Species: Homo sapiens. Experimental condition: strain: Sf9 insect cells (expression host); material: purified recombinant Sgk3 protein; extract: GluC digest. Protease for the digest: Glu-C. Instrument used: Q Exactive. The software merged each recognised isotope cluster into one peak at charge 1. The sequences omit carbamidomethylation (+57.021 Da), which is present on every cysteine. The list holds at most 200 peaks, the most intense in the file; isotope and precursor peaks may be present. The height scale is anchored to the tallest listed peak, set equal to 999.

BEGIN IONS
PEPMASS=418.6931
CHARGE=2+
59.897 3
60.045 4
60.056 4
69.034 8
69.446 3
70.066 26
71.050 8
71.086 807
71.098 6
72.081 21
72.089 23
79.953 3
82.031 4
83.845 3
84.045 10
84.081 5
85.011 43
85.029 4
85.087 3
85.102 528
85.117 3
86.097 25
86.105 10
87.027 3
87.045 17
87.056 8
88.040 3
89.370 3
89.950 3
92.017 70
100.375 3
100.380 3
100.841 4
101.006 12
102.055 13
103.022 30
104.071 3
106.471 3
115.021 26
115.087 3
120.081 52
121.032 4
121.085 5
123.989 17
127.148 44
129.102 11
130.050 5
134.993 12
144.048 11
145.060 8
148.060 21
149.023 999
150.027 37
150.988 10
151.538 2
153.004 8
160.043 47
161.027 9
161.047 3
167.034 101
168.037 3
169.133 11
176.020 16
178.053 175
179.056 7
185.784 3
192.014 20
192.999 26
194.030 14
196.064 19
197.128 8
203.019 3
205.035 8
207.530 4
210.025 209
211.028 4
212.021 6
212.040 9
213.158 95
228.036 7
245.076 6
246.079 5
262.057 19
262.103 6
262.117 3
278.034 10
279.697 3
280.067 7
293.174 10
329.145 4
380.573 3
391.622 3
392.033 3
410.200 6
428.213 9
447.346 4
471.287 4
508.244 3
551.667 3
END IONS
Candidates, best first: unknown
Neutral mass: 835.372 Da